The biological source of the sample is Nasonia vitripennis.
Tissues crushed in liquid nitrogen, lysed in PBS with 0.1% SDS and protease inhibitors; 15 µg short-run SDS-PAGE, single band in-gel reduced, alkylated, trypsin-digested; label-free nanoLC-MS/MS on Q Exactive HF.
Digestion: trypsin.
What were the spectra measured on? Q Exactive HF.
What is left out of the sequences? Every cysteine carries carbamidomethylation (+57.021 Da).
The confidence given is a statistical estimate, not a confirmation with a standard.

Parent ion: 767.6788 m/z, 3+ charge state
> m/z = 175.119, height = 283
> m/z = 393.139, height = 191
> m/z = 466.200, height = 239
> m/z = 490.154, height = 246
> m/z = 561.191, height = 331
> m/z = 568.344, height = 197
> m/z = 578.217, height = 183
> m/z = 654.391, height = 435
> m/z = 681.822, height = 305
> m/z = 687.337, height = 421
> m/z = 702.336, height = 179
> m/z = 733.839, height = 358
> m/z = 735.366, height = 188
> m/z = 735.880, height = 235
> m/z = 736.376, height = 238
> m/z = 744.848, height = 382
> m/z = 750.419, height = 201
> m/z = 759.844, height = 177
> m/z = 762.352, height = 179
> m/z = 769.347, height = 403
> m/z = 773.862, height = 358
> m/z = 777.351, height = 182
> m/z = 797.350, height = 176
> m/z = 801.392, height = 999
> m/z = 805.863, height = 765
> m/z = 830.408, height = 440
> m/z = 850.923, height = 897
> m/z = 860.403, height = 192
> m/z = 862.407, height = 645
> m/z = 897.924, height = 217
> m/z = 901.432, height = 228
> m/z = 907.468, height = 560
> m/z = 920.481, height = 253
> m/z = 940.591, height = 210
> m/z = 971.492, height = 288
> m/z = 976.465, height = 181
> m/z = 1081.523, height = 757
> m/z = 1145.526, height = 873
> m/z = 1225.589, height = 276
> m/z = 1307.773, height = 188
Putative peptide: GGYDNALGSPSHPGMM[+15.9949]GGPMPVR
Posterior probability: 50%
Could also be: GGYDNALGSPSHPGMMGGPM[+15.9949]PVR (confidence 35%); another sequence or form (confidence 15%)
Same sequence; the site is what is uncertain.
Fragment ions under the best match:
y1	175.119
y8	860.403
y11	1145.526
y14^2	733.839
y15^2	777.351
y16^2	805.863
y17^2	862.407
y18^2	897.924
b4	393.139
b6	578.217
y11-64	1081.523
y16-64^2	773.862
y16-17^2	797.350
y17-64^2	830.408
b5-17	490.154
b6-17	561.191